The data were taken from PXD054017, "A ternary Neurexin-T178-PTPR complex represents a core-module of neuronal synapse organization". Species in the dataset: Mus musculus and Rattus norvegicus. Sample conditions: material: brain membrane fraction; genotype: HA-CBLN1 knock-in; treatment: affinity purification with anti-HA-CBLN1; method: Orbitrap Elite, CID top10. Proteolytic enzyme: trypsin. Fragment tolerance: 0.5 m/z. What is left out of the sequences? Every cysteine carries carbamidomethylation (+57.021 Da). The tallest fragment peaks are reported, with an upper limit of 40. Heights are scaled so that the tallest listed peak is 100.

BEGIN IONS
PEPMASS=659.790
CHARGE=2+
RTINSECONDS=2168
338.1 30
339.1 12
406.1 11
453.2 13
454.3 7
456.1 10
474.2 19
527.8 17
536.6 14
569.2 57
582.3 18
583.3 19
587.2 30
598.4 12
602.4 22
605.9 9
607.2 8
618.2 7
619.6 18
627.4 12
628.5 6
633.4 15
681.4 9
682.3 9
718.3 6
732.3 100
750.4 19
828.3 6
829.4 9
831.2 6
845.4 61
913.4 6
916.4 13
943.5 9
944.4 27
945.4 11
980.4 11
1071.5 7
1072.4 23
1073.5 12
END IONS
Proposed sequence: ADDTAIYYCAR
Match probability: 99%
Also possible: none
Elemental formula: C56H83N15O20S; Matched intensity: 47%; Backbone bonds with an ion: 5 of 10; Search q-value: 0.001; Residues the ladder does not order: A1-T4, C9-R11
Fragment matches: 406.1 -> y3+; 456.1 -> b5-H2O+; 474.2 -> b5+; 569.2 -> y4+; 587.2 -> b6+; 732.3 -> y5+; 750.4 -> b7+; 828.3 -> y6-NH3+; 845.4 -> y6+; 913.4 -> b8+; 916.4 -> y7+